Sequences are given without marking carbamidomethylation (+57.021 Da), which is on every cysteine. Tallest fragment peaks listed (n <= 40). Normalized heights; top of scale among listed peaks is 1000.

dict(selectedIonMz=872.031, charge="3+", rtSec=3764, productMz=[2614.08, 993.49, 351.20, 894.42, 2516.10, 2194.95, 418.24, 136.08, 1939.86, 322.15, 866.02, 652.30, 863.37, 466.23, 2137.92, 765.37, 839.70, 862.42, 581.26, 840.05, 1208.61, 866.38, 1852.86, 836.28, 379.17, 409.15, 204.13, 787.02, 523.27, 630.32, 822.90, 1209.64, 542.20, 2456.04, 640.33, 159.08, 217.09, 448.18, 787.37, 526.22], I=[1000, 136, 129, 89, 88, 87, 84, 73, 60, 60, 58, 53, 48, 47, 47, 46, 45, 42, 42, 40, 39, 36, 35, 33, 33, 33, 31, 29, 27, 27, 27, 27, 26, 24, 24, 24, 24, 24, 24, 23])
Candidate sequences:
* TGYGS(ph)ESEAEDEASKVELADDFGK (leaning)
* TGYGSES(ph)EAEDEASKVELADDFGK (doubtful)
These differ only in where the modification sits.
Identified fragments (best match): 136.08 is Y immonium, 204.13 is y2, 322.15 is b3, 351.20 is y3, 448.18 is b5-H3PO4, 466.23 is y4, 581.26 is y5, 640.33 is y12(2+), 652.30 is y6, 765.37 is y7, 862.42 is y16(2+), 866.02 is precursor-H2O(3+), 894.42 is y8, 993.49 is y9, 1208.61 is y11, 1852.86 is y17, 1939.86 is y18, 2137.92 is y20-H3PO4, 2194.95 is y21-H3PO4, 2456.04 is y22, 2614.08 is precursor

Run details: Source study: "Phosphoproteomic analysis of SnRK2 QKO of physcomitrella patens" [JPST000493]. Experimental condition: organism: Physcomitrella patens. Digestion was done with trypsin. What were the spectra measured on? TripleTOF 5600.